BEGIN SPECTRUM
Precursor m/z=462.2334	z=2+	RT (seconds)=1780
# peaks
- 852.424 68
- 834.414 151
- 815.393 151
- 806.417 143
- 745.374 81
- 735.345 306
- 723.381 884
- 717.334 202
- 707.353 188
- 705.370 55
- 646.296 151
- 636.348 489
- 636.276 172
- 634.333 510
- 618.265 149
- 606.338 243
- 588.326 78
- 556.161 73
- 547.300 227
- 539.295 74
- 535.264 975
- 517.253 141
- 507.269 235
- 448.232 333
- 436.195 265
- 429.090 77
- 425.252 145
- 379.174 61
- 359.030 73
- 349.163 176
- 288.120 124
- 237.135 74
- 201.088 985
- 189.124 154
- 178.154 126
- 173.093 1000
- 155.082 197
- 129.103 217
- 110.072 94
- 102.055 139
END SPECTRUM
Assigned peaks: 189.124 (y(2) +VA), 425.252 (y(4) +HV), 539.295 (y(5) +N), 636.348 (y(6) +P), 723.381 (y(7) +S), 852.424 (y(8) +E), 201.088 (b(2) +AE), 288.120 (b(3) +S), 636.276 (b(6) +PNH), 735.345 (b(7) +V), 834.414 (b(8) +V), 705.370 (y(7)-H2O), 618.265 (b(6)-H2O), 717.334 (b(7)-H2O), 173.093 (a(2)), 707.353 (a(7)), 806.417 (a(8)), 237.135 (internal-HV), 349.163 (internal-PNH), 436.195 (internal-SPNH), 448.232 (internal-PNHV), 547.300 (internal-PNHVV), 102.055 (immonium E), 110.072 (immonium H)
Possible sequences:
1) AESPNHVVA (0.99)
Modified residues: none | Formula: C39H62N12O14 | Theoretical neutral mass: 922.4508 Da | Share of listed intensity explained: 66% | Bonds covered: 8 of 8 | Precursor neutral mass: 922.452 Da | Residues whose order the peaks leave open: none

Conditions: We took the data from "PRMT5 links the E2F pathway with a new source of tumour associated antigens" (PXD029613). Sample source (organism): Homo sapiens. Sample conditions: strain: HCT116; material: colon cancer cells. Enzyme: none (no digestion step). Instrument | Orbitrap Fusion Lumos.